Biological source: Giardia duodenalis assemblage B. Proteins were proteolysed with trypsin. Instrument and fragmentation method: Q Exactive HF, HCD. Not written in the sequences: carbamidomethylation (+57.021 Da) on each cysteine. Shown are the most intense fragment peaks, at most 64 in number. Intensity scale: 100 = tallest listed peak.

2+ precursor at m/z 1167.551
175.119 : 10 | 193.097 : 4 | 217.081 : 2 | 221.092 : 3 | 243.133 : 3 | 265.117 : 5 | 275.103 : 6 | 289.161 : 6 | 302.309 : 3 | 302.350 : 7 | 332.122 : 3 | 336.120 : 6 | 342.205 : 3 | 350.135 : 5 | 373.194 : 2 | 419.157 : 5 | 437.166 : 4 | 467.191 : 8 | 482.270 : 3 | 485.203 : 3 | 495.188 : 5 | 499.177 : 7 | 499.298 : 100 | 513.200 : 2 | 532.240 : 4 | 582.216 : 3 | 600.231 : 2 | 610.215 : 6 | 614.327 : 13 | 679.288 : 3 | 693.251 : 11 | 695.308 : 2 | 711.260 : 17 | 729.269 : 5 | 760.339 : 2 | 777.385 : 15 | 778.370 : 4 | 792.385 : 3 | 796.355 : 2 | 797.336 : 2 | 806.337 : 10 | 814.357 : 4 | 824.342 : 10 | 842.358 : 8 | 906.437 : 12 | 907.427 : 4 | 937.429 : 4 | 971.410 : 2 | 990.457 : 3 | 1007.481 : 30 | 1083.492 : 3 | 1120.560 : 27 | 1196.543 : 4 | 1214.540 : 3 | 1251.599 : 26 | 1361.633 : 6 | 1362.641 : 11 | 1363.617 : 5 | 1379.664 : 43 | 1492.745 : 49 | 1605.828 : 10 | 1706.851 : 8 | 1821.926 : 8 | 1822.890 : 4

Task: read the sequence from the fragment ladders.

At charge 2+, a precursor m/z of 1167.551 gives a neutral mass of 2333.087 Da.

y ladder, read from the C-terminal end, beginning with water plus a proton (19.018):
y1 175.119: +156.101 = R
y2 289.161: +114.042 = N
y4 499.298: +210.137 = a mass that would fit L/I + P
y5 614.327: +115.029 = D
y6 777.385: +163.058 = Y
y7 906.437: +129.052 = E
y8 1007.481: +101.044 = T
y9 1120.560: +113.079 = L/I
y10 1251.599: +131.039 = M
y11 1379.664: +128.065 = Q
y12 1492.745: +113.081 = L/I
y13 1605.828: +113.083 = L/I
MH+ minus the last y ion: 728.27 = unidentified residues

With a proton (1.007) as the starting point, the b ladder from the N-terminus reads:
b ion 350.135: +349.128 = a mass that would fit W + Y
b ion 513.200: +163.065 = Y
b ion 729.269: +216.069 = a mass that would fit D + T, or E + S
b ion 842.358: +113.089 = L/I
b ion 1083.492: +241.134 = a mass that would fit L/I + Q
b ion 1214.540: +131.048 = M

So far the sequence reads <349.128>Y<216.069>LLQMLTEYD<210.137>NR, with masses in place of the unread parts. Any L could be I.

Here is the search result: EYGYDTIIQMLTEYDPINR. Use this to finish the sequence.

EYG weighs 349.127, for the gap of 349.128.
DT weighs 216.075, for the gap of 216.069.
PI weighs 210.137, for the gap of 210.137.
The whole peptide comes to 2333.089 Da, against 2333.087 measured.

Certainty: 99%
Annotated peaks: [(175.119, "y1+"), (289.161, "y2+"), (499.298, "y4+"), (614.327, "y5+"), (777.385, "y6+"), (906.437, "y7+"), (1007.481, "y8+"), (1120.560, "y9+"), (1251.599, "y10+"), (1379.664, "y11+"), (1492.745, "y12+"), (1605.828, "y13+"), (1821.926, "y15+"), (350.135, "b3+"), (513.200, "b4+"), (729.269, "b6+"), (842.358, "b7+"), (1083.492, "b9+"), (1214.540, "b10+"), (482.270, "y4-NH3+"), (990.457, "y8-NH3+"), (1361.633, "y11-H2O+"), (1362.641, "y11-NH3+"), (275.103, "b2-H2O+"), (332.122, "b3-H2O+"), (495.188, "b4-H2O+"), (610.215, "b5-H2O+"), (711.260, "b6-H2O+"), (824.342, "b7-H2O+"), (937.429, "b8-H2O+"), (1196.543, "b10-H2O+"), (265.117, "a2+"), (485.203, "a4+"), (814.357, "a7+"), (193.097, "internal YG-CO"), (217.081, "internal DT"), (221.092, "internal YG"), (336.120, "internal GYD"), (437.166, "internal GYDT")]